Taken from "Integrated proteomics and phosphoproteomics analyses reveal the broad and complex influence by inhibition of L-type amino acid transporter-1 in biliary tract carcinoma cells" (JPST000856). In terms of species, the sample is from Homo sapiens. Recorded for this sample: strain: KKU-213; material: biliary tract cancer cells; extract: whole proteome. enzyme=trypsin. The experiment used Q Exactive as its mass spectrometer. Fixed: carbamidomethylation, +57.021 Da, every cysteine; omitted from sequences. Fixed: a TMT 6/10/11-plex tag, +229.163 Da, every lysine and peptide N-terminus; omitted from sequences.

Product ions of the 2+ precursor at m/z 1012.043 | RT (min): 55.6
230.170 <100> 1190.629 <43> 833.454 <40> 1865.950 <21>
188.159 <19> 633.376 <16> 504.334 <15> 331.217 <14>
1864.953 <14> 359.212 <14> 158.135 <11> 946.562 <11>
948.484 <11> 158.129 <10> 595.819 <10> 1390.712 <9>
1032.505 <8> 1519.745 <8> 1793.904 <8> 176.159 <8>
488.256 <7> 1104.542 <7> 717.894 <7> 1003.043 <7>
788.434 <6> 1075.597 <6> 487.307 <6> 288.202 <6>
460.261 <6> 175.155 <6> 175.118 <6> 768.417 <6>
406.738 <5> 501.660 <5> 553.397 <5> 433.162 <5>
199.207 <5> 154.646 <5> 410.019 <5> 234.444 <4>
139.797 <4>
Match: EETKEDAEEKQ
Certainty: confident, 99%
Formula: C77[13C]12H146N17[15N]3O32 | Theoretical neutral mass: 2022.0726 Da | Explained intensity: 66% | Backbone bonds with an ion: 8 of 10 | Source protein: Ran-specific GTPase-activating protein (RANBP1, P43487) | Protein positions: 191-201 | Residues the ladder does not order: A7-E8, K10-Q11
Fragment ions: y_2 = 504.334, y_3 = 633.376, y_5 = 833.454, y_6 = 948.484, y_8(2+) = 717.894, y_9(2+) = 768.417, b_1 = 359.212, b_2 = 488.256, b_4 = 946.562, b_5 = 1075.597, b_6 = 1190.629, b_6(2+) = 595.819, b_8 = 1390.712, b_9 = 1519.745, y_2-NH3 = 487.307, a_1 = 331.217, a_2 = 460.261, parent-H2O(2+) = 1003.043, whole tag = 230.170